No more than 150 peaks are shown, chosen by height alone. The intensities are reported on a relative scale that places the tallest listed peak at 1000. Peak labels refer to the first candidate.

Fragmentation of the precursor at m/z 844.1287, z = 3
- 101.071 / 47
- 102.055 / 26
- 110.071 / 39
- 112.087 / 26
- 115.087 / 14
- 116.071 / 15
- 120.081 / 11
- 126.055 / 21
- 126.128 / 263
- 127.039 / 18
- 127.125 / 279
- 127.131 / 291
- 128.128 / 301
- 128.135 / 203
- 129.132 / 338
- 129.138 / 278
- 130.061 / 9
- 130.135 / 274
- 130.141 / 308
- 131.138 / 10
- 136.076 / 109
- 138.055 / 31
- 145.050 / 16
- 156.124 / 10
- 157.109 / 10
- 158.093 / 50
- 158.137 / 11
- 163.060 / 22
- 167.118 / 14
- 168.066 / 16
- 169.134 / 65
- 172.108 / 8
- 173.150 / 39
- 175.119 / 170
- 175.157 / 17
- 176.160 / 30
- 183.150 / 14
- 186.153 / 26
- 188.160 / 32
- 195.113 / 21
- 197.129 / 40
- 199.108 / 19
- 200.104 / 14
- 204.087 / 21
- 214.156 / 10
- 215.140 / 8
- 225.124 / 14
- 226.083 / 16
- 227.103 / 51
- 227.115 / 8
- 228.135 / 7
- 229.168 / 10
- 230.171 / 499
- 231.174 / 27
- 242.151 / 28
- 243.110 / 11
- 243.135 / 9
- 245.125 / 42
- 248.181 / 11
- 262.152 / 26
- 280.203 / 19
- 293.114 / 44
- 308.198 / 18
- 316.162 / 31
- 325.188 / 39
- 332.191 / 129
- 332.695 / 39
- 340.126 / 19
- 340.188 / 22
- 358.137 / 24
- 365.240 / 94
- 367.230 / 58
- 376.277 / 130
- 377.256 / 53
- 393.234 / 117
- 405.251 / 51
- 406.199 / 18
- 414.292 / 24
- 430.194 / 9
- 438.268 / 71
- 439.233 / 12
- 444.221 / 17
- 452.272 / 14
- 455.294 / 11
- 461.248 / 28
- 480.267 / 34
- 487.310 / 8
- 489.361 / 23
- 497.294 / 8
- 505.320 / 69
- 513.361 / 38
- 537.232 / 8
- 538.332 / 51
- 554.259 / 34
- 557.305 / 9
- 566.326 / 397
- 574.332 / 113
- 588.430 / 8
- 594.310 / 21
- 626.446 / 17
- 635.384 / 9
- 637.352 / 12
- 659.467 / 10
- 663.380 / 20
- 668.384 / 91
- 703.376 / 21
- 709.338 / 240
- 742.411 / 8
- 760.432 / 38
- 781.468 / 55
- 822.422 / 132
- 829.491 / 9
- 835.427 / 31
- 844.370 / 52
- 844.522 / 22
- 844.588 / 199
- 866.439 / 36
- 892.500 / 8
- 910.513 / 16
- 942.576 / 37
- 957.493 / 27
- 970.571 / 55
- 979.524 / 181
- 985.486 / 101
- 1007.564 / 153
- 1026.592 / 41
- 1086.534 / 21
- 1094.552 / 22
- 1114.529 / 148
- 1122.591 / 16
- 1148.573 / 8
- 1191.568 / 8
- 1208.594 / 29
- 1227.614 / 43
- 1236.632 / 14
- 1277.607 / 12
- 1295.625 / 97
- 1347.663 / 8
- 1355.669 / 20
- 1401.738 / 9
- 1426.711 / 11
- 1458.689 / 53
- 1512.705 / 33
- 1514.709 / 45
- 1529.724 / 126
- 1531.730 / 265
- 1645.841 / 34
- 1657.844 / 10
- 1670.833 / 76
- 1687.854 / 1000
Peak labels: Q immonium at 101.071, E immonium at 102.055, H immonium at 110.071, reporter ion at 126.128, reporter ion at 127.125, reporter ion at 127.131, reporter ion at 128.128, reporter ion at 128.135, reporter ion at 129.132, reporter ion at 129.138, reporter ion at 130.135, reporter ion at 130.141, reporter ion at 131.138, Y immonium at 136.076, cleaved tag at 230.171, cleaved tag iso1 at 231.174, PPI internal at 308.198, PVQ internal at 325.188, b_4++ at 332.191, b_4++ iso1 at 332.695, PEL internal at 340.188, QND internal at 358.137, b_1 at 367.230, y_1 at 376.277, PPPI internal at 405.251, ELY internal at 406.199, b_2 at 438.268, PVQN internal at 439.233, y_2-H2O at 487.310, y_2 at 505.320, a_3 at 538.332, PVQND internal at 554.259, b_3 at 566.326, a_4 at 635.384, b_4 at 663.380, y_3 at 668.384, b_5 at 760.432, y_4 at 781.468, y_5-H2O at 892.500, y_5 at 910.513, a_7 at 942.576, b_7 at 970.571, y_6 at 1007.564, y_7 at 1122.591, y_8 at 1236.632, y_9-NH3 at 1347.663
Top candidate: [+229.1629]-HAQPPPIPVQNDPELYEK[+229.1629] (very high)
Mods: a TMT 6/10/11-plex tag on the N-terminus and a TMT 6/10/11-plex tag on K18; Calculated mass: 2529.3633 Da; Explained intensity: 50%; Backbone bonds with an ion: 14 of 17; Source protein: SR-related and CTD-associated factor 8 (SCAF8, Q9UPN6); Species: Homo sapiens; Residues whose order the peaks leave open: P6-I7, P8-Q10

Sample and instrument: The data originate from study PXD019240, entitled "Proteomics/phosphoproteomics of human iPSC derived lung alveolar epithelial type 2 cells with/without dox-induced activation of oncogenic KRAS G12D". Material from Homo sapiens was analysed. Enzyme used for proteolysis: trypsin. Mass spectrometer: Q Exactive HF-X. Multiply charged fragments may be listed at their singly charged m/z, since the data were charge-deconvoluted.